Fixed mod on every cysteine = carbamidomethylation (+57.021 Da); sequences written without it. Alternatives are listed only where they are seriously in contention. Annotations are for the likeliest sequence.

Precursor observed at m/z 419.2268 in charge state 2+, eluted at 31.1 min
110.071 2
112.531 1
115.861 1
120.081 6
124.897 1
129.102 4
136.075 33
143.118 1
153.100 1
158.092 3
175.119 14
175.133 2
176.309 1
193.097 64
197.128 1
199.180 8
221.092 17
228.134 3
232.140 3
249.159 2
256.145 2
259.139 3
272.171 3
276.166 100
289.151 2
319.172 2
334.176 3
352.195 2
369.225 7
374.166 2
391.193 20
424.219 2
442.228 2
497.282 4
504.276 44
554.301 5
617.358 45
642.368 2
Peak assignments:
- y1, 175.119
- y2, 276.166
- y3, 391.193
- y4, 504.276
- y5, 617.358
- b2, 221.092
- b3, 334.176
- y1-NH3, 158.092
- y2-NH3, 259.139
- y3-NH3, 374.166
- a2, 193.097
- imm(Y), 136.075
Best hit: GYIIDTR
Chance of being right: 0.99
Modifications: none; Precursor mass error: -0.2 ppm; Bond coverage: 5 of 6; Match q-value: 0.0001; Order not fixed by the main ion series: G1-Y2

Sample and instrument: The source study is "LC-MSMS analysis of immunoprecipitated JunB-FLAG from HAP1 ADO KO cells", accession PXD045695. Organism: Homo sapiens. The sample: strain: HAP1; material: cells; genotype: ADO knockout, transfected with JUNB-FLAG plasmid; health: chronic myelogenous leukemia derived cell line; treatment: non-targeting control siRNA; dose: 25 nM siRNA; medium: IMDM; extract: JUNB-FLAG immunoprecipitation (Flag-Trap), Arg-C digest. The instrument in this experiment was Orbitrap Eclipse; ions were fragmented by HCD.